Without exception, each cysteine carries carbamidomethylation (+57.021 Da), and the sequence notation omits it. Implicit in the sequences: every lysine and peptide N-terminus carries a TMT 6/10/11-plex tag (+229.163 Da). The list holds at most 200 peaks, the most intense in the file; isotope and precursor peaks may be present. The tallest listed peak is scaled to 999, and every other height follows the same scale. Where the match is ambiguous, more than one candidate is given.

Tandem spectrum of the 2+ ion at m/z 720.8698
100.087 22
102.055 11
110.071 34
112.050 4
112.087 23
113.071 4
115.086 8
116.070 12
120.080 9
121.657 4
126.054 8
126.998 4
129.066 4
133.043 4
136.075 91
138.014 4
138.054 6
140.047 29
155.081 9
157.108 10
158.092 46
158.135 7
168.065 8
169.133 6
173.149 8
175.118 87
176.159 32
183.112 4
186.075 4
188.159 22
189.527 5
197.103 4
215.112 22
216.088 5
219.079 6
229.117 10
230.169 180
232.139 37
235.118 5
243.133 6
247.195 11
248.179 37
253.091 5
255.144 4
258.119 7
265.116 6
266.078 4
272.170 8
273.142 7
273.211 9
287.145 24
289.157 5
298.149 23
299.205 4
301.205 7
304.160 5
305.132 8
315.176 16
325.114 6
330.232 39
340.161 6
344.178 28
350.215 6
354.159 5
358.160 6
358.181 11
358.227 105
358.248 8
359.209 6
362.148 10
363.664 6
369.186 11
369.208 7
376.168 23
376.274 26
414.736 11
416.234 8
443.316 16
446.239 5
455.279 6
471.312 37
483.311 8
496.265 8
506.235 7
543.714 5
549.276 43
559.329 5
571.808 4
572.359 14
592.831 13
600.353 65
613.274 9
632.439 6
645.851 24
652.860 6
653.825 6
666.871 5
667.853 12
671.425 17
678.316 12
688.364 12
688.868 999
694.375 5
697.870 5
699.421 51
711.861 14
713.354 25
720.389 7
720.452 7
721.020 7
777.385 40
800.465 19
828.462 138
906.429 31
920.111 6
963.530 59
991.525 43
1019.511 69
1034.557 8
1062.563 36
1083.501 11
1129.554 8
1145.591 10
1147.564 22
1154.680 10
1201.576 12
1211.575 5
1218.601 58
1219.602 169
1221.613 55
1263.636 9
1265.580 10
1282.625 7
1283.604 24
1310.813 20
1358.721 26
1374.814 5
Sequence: QLEVEYAM(ox)GR (prob. 0.99)
PTMs: oxidation on M8 | Formula: C59[13C]4H102N15[15N]O20S | Precursor error: -2.2 ppm
Peaks accounted for: 175.12 = y1 | 232.14 = y2 | 613.27 = y5 | 1083.50 = y9 | 358.23 = b1 | 471.31 = b2 | 600.35 = b3 | 699.42 = b4 | 828.46 = b5 | 991.53 = b6 | 1062.56 = b7 | 157.11 = y1-H2O | 158.09 = y1-NH3 | 215.11 = y2-NH3 | 315.18 = y3-CH4SO | 362.15 = y3-NH3 | 549.28 = y5-CH4SO | 678.32 = y6-CH4SO | 777.39 = y7-CH4SO | 906.43 = y8-CH4SO | 1019.51 = y9-CH4SO | 1145.59 = b8-CH4SO | 330.23 = a1 | 443.32 = a2 | 572.36 = a3 | 671.43 = a4 | 800.47 = a5 | 963.53 = a6 | 688.87 = precursor-CH4SO²⁺ | 711.86 = precursor-H2O²⁺ | 358.16 = internal-EVE | 102.06 = imm(E) | 112.09 = imm(R-NH3) | 136.08 = imm(Y) | 230.17 = whole tag

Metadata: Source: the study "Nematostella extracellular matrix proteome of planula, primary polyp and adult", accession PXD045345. The sample was prepared from Nematostella vectensis. Sample conditions: material: decellularized mesoglea (extracellular matrix). For digestion, trypsin was used. MS/MS acquired on Q Exactive.